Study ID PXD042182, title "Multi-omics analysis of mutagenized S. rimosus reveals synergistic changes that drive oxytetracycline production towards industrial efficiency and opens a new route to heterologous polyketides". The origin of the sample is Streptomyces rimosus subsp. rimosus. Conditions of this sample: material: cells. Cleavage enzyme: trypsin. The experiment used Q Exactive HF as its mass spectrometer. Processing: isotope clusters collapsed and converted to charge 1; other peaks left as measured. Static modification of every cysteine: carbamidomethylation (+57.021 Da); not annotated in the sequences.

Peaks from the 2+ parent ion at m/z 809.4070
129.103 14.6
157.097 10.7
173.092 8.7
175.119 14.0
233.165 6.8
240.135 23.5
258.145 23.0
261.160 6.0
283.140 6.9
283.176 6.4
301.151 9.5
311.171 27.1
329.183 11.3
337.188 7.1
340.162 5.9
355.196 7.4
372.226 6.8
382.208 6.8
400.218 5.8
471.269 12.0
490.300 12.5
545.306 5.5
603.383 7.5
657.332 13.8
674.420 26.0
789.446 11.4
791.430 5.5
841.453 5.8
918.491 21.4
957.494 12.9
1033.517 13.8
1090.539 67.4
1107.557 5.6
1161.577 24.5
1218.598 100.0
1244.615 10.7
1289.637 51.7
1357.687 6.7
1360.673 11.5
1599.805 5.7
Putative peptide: GVTAAGAGDEDALTTIR - 0.99
PTMs: none | Molecular formula: C66H112N20O27 | Monoisotopic mass: 1616.8006 Da | Precursor error: -0.7 ppm | Share of listed intensity explained: 80% | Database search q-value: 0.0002 | Protein: Serine hydroxymethyltransferase (glyA3, A0ABY3YZP1) | Taxon: Streptomyces rimosus
Peak assignments:
175.12	y1
490.30	y4
603.38	y5
674.42	y6
789.45	y7
918.49	y8
1033.52	y9
1090.54	y10
1161.58	y11
1218.60	y12
1289.64	y13
1360.67	y14
157.10	b2
258.15	b3
329.18	b4
400.22	b5
372.23	y3-NH3
240.14	b3-H2O
311.17	b4-H2O
382.21	b5-H2O
129.10	a2
173.09	internal-TA
301.15	internal-TAAG